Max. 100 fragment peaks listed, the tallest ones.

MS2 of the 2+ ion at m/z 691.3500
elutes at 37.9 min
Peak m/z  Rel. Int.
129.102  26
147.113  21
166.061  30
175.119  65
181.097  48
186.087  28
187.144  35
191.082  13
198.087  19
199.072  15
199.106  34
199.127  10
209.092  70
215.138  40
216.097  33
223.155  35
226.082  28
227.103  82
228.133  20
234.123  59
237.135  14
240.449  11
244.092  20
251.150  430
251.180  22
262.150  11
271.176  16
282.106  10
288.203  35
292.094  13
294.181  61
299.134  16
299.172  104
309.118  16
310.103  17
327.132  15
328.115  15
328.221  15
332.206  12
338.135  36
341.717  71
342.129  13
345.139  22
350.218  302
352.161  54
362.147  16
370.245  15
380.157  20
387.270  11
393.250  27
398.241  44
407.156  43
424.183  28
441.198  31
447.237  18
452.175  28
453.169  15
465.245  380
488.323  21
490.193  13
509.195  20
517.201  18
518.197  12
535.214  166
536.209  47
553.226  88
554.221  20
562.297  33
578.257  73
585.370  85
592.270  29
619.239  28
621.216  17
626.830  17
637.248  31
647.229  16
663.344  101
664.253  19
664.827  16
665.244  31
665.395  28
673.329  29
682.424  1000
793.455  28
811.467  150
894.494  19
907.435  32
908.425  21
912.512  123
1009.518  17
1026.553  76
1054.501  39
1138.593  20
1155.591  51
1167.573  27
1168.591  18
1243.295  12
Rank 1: EPENTEPPTVIR
Probability: 0.99
PTMs: none | Formula: C59H96N16O22 | Precursor error: -2.2 ppm | Intensity explained: 43% | Cleavages seen: 11 of 11 | From protein: Low-density lipoprotein receptor-related protein 2 (LRP2, P98164) | Organism: Homo sapiens | Measured neutral mass: 1380.685 Da | Stretches of unproven order: none
Ions assigned:
ion	m/z
y1	175.119
y2	288.203
y3	387.270
y4	488.323
y5	585.370
y6	682.424
y6++	341.717
y7	811.467
y8	912.512
y9	1026.553
y10	1155.591
y11++	626.830
b2	227.103
y2-NH3	271.176
y3-NH3	370.245
y6-NH3	665.395
y7-H2O	793.455
y8-H2O	894.494
b2-H2O	209.092
b3-H2O	338.135
b4-H2O	452.175
b5-H2O	553.226
a2	199.106
int NT-H2O	198.087
int NT	216.097
int EN-H2O	226.082
int EN	244.092
int ENT-H2O	327.132
int ENT	345.139

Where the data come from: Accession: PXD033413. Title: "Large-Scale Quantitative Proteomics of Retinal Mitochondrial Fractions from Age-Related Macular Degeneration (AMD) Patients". The analysed material came from Homo sapiens. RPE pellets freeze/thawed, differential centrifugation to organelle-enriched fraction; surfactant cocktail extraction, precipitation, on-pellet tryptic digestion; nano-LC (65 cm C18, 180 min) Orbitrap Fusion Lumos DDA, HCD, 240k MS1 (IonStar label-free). Experimental condition: material: retinal pigment epithelium, organelle-enriched fraction; clinical group: no AMD (Minnesota Grading System stage 1). Enzyme used for proteolysis: trypsin. The instrument used was Orbitrap Fusion Lumos.